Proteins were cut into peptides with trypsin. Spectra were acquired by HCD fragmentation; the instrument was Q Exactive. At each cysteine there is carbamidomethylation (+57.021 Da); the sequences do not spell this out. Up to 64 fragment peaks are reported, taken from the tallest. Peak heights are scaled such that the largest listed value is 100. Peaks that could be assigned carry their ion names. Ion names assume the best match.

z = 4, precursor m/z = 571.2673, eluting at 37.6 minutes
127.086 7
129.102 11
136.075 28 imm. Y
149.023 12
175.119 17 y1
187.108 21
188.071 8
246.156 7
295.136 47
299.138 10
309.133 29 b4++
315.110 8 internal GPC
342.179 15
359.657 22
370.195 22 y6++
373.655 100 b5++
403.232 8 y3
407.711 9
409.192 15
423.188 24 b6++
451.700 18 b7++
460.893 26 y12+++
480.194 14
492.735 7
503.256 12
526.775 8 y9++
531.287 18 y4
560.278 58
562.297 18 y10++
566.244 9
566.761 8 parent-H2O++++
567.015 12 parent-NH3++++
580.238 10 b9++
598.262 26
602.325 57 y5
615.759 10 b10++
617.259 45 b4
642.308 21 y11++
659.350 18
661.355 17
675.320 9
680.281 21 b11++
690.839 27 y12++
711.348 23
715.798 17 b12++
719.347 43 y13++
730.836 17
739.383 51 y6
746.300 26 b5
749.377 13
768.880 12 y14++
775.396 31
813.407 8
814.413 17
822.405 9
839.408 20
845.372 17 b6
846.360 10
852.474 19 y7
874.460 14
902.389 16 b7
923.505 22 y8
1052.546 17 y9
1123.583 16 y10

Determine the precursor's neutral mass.
2281.040 Da, which is the difference m/z − 1.00728 multiplied by 4.

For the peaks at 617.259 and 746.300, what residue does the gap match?
The gap amounts to 129.041; the matching residue is glutamate (E) at residue mass 129.043.

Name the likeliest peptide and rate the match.
1) RYCHEVGPCAEALHAQVER (confidence 99%)
Apparently also in the isolation window: AHLM(+15.99)EIQVNGGTVAEK, charge 3, m/z 571.62; its peaks: b5 598.262, y7 661.355, b6 711.348, y8 775.396, b7 839.408, y9 874.460